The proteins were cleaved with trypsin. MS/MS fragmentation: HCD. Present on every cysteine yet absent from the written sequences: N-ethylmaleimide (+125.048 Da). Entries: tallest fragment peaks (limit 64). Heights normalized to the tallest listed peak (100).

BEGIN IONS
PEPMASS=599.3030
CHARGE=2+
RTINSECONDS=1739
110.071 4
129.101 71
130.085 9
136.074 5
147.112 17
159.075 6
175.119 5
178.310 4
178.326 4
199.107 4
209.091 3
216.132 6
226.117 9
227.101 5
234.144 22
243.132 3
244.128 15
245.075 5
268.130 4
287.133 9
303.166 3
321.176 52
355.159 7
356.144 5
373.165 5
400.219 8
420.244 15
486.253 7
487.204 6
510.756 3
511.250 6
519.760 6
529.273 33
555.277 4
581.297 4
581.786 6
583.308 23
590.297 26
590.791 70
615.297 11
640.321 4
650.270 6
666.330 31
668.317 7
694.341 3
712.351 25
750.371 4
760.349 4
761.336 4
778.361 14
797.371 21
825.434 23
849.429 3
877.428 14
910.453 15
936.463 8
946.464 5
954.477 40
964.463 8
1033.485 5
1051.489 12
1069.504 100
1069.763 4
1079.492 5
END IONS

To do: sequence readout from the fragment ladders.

Neutral precursor mass: 1196.591 Da, from m/z 599.3030 at charge 2+.

Reading from the C-terminal end, the y series starts at water plus a proton (19.018):
y1 147.112: +128.094 = K
y2 234.144: +87.032 = S
y3 321.176: +87.032 = S
y4 420.244: +99.068 = V
y5 583.308: +163.064 = Y
y6 712.351: +129.043 = E
y7 825.434: +113.083 = L/I
y8 954.477: +129.043 = E
y9 1069.504: +115.027 = D
Last y ion to MH+: 128.09 = K

Reading from the N-terminal end, the b series starts at a proton (1.007):
b2 244.128: +243.121 = tentatively D + K, or G + W, or R + S, order unknown
b3 373.165: +129.037 = E
b4 486.253: +113.088 = L/I
b5 615.297: +129.044 = E
b6 778.361: +163.064 = Y
b7 877.428: +99.067 = V
b8 964.463: +87.035 = S
b9 1051.489: +87.026 = S
Taking water and the last b ion from MH+ leaves 128.10 = K

KDELEYVSSK matches; calculated mass 1196.592 Da. Telling L from I takes more than these masses.

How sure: 0.99
Peak assignments:
- 1069.504: y9
- 129.101: y1-H2O
- 590.791: precursor-NH3++
- 321.176: y3
- 954.477: y8
- 590.297: precursor-H2O++
- 712.351: y6
- 583.308: y5
- 825.434: y7
- 234.144: y2
- 147.112: y1
- 420.244: y4
- 244.128: b2
- 778.361: b6
- 877.428: b7
- 1051.489: b9
- 615.297: b5
- 226.117: b2-H2O
- 130.085: y1-NH3
- 936.463: y8-H2O
- 964.463: b8
- 486.253: b4
- 355.159: b3-H2O
- 487.204: internal DELE
- 216.132: a2
- 136.074: immonium Y
- 227.101: b2-NH3
- 1033.485: b9-H2O
- 245.075: internal DE
- 373.165: b3
- 356.144: b3-NH3
- 761.336: b6-NH3
- 760.349: b6-H2O
- 694.341: y6-H2O
- 849.429: a7
- 303.166: y3-H2O
- 243.132: internal EL